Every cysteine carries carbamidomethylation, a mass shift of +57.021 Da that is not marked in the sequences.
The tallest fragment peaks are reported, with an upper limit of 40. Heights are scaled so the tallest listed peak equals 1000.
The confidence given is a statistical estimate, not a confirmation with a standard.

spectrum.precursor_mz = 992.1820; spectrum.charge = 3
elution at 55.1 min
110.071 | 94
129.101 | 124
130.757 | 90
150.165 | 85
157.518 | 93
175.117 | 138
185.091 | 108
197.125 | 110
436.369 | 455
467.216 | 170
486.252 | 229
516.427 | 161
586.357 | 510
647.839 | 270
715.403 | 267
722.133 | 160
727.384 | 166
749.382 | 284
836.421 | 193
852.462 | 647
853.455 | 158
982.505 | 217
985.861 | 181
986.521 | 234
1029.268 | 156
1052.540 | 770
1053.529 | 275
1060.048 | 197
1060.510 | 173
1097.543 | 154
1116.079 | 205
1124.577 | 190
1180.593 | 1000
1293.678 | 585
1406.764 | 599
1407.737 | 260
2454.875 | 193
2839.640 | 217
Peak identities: y1+ (175.12) | y5+ (586.36) | y6+ (715.40) | y7+ (852.46) | y9+ (1052.54) | y10+ (1180.59) | y11+ (1293.68) | y12+ (1406.76) | y19++ (1060.05) | b4+ (486.25) | b6+ (727.38) | b10+ (1097.54) | imm H (110.07)
ID: KLEDQLQGGQLEEVILQAEHELNLAR with an M+1 precursor
Confidence in the match: 60%
Alternative assignments: KLEDQLQ[+0.9840]GGQLEEVILQAEHELNLAR (confidence 25%)
From protein: NADH dehydrogenase [ubiquinone] 1 alpha subcomplex subunit 5 (NDUFA5, Q16718); Protein positions: 67-92

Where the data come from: The sample was prepared from Homo sapiens. Digestion of the proteins employed trypsin. Peptides were fragmented with HCD.